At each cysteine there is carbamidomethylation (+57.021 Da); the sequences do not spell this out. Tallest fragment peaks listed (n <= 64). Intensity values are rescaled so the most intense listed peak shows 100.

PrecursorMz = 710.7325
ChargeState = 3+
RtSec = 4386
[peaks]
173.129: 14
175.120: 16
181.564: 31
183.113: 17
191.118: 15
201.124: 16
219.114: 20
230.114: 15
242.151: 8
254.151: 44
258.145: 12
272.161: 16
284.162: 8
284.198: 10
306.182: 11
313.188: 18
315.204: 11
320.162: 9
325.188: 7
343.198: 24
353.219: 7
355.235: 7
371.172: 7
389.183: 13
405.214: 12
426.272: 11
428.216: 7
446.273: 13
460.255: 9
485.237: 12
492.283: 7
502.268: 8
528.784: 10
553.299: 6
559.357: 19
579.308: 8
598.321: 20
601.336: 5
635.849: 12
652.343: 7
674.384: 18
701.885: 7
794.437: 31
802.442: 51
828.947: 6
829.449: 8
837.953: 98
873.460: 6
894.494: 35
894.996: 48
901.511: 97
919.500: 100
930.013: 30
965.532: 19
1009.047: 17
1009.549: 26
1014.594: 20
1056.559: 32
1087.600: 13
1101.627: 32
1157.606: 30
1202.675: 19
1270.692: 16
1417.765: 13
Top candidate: LSAALSK[+42.0106]FLTHPK[+42.0106]YLNSR (high, 90%)
PTMs: acetylation on K7 and acetylation on K13
Error: +5.8 ppm
Explained intensity: 59%
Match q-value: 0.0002
From protein: Nucleoporin NUP188 (NUP188, P52593)
Residues the ladder does not order: P12-K13, Y14-S17
What each peak is:
173.129,a2
175.120,y1
183.113,b2-18
201.124,b2
230.114,int SAA
254.151,b3-18
258.145,int SK[+42.0106]
272.161,b3
315.204,a4
325.188,b4-18
343.198,b4
405.214,int SK[+42.0106]F
460.255,y7^2+
528.784,y8^2+
579.308,y9^2+
635.849,y10^2+
652.343,y5
794.437,y12^2+
828.947,y13-18^2+
829.449,y13-18^2+ isotope
837.953,y13^2+
894.494,y14^2+
894.996,y14^2+ isotope
919.500,y7
930.013,y15^2+
965.532,y16^2+
1009.047,y17^2+
1009.549,y17^2+ isotope
1056.559,y8
1157.606,y9
1270.692,y10
1417.765,y11

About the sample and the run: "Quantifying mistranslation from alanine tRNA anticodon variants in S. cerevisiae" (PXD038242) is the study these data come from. The biological source of the sample is Saccharomyces cerevisiae. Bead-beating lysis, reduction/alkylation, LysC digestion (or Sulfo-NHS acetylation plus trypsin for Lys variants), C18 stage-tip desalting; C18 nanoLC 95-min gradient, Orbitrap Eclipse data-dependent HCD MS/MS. Conditions of this sample: material: cells; medium: medium lacking leucine and uracil. Enzyme used for proteolysis: trypsin. Instrument = Orbitrap Eclipse; fragmentation = HCD.